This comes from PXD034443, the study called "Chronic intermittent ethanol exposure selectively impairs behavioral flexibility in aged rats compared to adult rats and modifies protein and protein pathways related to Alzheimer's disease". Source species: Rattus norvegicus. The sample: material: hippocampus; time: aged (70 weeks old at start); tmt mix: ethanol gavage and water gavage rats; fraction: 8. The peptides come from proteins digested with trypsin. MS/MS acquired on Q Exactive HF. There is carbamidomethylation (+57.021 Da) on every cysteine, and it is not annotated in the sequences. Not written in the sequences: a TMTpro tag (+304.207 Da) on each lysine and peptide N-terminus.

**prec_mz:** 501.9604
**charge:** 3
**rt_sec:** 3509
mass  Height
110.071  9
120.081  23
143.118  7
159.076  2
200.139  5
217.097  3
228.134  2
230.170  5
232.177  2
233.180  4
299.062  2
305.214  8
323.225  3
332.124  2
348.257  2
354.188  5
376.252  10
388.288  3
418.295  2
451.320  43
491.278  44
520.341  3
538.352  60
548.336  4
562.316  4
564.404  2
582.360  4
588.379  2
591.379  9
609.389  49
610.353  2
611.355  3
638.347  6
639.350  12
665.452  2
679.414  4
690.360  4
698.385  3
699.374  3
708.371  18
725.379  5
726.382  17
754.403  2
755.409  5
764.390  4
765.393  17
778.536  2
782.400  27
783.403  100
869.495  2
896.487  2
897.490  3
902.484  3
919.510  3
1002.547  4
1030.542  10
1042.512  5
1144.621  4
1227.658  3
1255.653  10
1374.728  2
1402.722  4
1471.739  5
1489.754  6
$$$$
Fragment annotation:
  451.320 y1+
  538.352 y2+
  609.389 y3+
  376.252 b1+
  491.278 b2+
  638.347 b3+
  725.379 b4+
  782.400 b5+
  520.341 y2-H2O+
  591.379 y3-H2O+
  764.390 b5-H2O+
  348.257 a1+
  610.353 a3+
  754.403 a5+
  159.076 int AS
  120.081 imm F
  305.214 tag ion
Leading candidate: ADFSGIASK, 0.99
Mods: only the fixed ones | Formula: C55[13C]14H112N12[15N]4O20 | Explained intensity: 48% | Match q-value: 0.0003 | Neutral mass: 1502.859 Da | Order not shown by the fragments: none